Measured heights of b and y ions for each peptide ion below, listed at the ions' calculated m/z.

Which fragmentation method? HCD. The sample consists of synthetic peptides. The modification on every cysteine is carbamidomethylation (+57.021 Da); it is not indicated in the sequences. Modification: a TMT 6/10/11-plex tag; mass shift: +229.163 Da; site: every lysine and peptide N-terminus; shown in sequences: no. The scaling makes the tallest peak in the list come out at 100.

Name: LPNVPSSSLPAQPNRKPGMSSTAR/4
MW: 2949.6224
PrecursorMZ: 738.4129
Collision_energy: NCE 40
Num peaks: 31
175.119 29 y1
246.156 3 y2
343.254 92 b1
347.204 2 y3
434.236 2 y4
440.307 5 b2
510.951 1 y12³⁺
521.268 3 y5
554.350 100 b3
582.324 3 y9²⁺
609.667 14 y15³⁺
647.361 2 y16³⁺
653.418 76 b4
660.374 2 y10²⁺
709.330 1 y7
734.393 1 y19³⁺
765.922 13 y12²⁺
806.383 17 y8
829.952 3 y13²⁺
865.470 7 y14²⁺
913.996 57 y15²⁺
924.535 4 b7
970.539 5 y16²⁺
1011.567 7 b8
1014.055 6 y17²⁺
1057.571 7 y18²⁺
1101.087 12 y19²⁺
1124.651 2 b9
1149.613 27 y20²⁺
1163.640 3 y9
1199.147 1 y21²⁺

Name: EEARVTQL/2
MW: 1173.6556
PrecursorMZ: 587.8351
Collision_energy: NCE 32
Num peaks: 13
132.102 8 y1
260.160 29 y2
358.200 55 b4²⁺
359.213 46 b1
361.208 19 y3
407.735 20 b5²⁺
458.258 35 b6²⁺
488.255 99 b2
522.288 100 b7²⁺
559.292 22 b3
616.378 5 y5
687.415 83 y6
816.457 31 y7

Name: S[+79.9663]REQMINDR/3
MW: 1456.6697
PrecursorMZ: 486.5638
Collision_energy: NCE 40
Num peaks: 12
175.119 100 y1
290.146 2 y2
397.169 3 b1
404.189 37 y3
405.689 7 b4²⁺
471.209 4 b5²⁺
517.273 40 y4
531.261 3 y8²⁺
584.773 9 b7²⁺
648.313 24 y5
776.372 9 y6
905.415 4 y7